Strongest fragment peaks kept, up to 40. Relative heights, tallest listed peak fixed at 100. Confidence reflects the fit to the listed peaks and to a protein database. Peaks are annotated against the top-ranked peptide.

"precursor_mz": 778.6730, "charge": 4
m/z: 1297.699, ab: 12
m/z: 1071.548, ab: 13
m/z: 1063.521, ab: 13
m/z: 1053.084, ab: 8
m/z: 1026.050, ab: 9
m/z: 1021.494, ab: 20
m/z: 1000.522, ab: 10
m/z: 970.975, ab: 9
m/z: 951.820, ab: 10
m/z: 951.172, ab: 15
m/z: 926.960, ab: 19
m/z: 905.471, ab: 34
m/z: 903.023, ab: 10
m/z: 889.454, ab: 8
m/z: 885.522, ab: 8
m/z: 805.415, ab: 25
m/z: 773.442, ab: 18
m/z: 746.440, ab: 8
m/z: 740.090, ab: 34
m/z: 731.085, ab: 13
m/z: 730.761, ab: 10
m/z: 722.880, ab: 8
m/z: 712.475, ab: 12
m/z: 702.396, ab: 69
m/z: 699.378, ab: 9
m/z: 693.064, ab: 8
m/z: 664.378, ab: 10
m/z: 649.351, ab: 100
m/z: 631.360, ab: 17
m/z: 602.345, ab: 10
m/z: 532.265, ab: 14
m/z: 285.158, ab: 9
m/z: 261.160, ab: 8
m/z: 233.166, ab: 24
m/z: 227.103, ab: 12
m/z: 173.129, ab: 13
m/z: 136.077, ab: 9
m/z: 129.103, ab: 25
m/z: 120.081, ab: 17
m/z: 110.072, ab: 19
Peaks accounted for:
905.471: y(8)
699.378: y(12)++
805.415: y(14)++ +PD
970.975: y(17)++ +TDD
1021.494: y(18)++ +T
889.454: y(24)+++
951.172: y(26)+++ +GK
261.160: b(2) +LF
233.166: a(2)
285.158: internal ANV
110.072: imm(H)
120.081: imm(F)
Interpretation: LFGKVGLQKVTTDDPDILEHPANVFMAR
How sure: very likely, 90%
Could also be: n/a
Intensity explained: 28%
Protein match: Acetoin utilization protein AcuA (SAMN02745219_02947, A0A1M6KQP6)
Location: 157-184
Observed mass: 3110.663 Da
Stretches of unproven order: L1-F2, G3-K4, V5-V10, T12-D14, P15-D16, I17-H20, P21-R28

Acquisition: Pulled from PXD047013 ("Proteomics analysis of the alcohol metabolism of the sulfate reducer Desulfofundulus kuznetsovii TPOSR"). The sample was taken from Desulfofundulus sp. TPOSR. Conditions of this sample: strain: TPOSR (DSM 110707); genome: GCF_011393055.1; material: cells; treatment: lactate (20 mM) as electron donor; time: mid-exponential phase. The enzyme used for digestion was trypsin. For these measurements the instrument was Orbitrap Exploris 480 and fragmentation was done by HCD.